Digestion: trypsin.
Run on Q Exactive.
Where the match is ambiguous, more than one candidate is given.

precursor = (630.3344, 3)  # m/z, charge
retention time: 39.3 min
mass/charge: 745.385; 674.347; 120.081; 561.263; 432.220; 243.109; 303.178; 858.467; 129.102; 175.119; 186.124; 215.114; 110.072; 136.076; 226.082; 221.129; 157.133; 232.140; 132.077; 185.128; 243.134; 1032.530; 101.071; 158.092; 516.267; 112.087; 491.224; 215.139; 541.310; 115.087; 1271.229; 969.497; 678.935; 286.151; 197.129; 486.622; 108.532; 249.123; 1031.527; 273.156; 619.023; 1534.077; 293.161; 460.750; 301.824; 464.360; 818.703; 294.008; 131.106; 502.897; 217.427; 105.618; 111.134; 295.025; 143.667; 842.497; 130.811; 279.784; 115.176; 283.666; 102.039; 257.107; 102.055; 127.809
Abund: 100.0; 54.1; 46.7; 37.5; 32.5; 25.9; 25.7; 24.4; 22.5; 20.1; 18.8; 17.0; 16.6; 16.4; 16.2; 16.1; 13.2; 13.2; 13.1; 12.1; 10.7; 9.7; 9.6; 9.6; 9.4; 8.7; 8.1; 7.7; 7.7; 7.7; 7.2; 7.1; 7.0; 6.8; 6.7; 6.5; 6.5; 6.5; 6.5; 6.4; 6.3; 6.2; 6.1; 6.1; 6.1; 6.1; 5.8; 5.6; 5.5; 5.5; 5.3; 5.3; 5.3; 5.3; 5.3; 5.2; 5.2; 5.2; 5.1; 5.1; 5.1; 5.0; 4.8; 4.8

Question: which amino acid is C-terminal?
R, that is, arginine.

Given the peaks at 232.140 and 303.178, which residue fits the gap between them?
For a gap of 71.038, the match is alanine (A), with residue mass 71.037.

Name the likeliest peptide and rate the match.
GKNQLTFNQIALEEAGR (firm)

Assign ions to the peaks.
175.119 is y1; 232.140 is y2; 303.178 is y3; 432.220 is y4; 561.263 is y5; 674.347 is y6; 745.385 is y7; 858.467 is y8; 186.124 is b2; 541.310 is b5; 1031.527 is b9; 516.267 is b9++; 158.092 is y1-NH3; 215.114 is y2-NH3; 286.151 is y3-NH3; 969.497 is y9-NH3; 157.133 is int. IA-CO; 185.128 is int. IA; 197.129 is int. LT-H2O; 215.139 is int. LT; 221.129 is int. TF-CO; 243.109 is int. NQ; 243.134 is int. LE; 249.123 is int. TF; 491.224 is int. TFNQ; 101.071 is immonium Q; 102.055 is immonium E; 112.087 is immonium R-NH3; 120.081 is immonium F

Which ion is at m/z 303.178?
That's y3 at m/z 303.178, in other words the last 3 residues (AGR), charge 1+.

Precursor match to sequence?
The theoretical value, m/z 630.3340, yields a relative error of +0.6 ppm.

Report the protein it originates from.
DNA polymerase I (polA, P00582), residues 480 to 496.